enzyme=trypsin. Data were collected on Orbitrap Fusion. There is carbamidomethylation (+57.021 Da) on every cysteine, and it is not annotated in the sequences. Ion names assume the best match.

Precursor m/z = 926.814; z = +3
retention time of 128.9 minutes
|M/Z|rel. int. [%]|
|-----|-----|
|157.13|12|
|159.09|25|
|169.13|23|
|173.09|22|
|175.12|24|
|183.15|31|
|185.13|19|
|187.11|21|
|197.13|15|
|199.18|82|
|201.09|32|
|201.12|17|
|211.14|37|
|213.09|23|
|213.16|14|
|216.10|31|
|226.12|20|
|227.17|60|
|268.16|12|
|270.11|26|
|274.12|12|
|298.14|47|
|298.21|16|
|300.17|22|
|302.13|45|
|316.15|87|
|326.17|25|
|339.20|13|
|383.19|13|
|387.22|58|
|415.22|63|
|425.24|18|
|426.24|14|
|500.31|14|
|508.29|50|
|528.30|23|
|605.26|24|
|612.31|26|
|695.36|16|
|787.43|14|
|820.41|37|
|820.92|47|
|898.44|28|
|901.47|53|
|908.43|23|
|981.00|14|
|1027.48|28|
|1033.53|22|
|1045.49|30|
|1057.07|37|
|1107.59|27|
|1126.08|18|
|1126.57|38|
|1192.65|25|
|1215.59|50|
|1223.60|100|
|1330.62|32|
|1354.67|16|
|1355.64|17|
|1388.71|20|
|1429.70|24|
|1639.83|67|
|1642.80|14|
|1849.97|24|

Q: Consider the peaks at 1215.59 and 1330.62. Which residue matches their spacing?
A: It works out to 115.03, which fits aspartate (D) (residue mass 115.03).

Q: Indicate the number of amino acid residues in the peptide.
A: Peptide length = 24 residues.

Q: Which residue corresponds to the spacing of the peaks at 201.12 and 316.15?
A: The match is aspartate (D): gap 115.03, residue mass 115.03.

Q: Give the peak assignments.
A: 159.09 -> imm(W), 201.12 -> b2, 298.14 -> b3-H2O, 302.13 -> int(SDV), 316.15 -> b3, 339.20 -> int(QPL), 387.22 -> a4, 415.22 -> b4, 425.24 -> int(PLVD), 500.31 -> a5, 528.30 -> b5, 605.26 -> y5, 820.41 -> y14++, 820.92 -> y14++ 13C, 908.43 -> y7, 981.00 -> y17-NH3++, 1027.48 -> y8-H2O, 1045.49 -> y8, 1126.08 -> y19++, 1215.59 -> y10, 1330.62 -> y11, 1429.70 -> y12, 1639.83 -> y14, 1849.97 -> y16

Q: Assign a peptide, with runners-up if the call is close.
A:
* LSDVLWSQPLPLVDGIHRFPQEMT, 99%
Probably co-isolated: LLAEEGPDILCLQEIKSPVDKMPVEGFADLGYR [z=4] - 175.12 -> y1, 227.17 -> b2, 298.21 -> b3, 508.29 -> y4, 898.44 -> y8, 1223.60 -> y11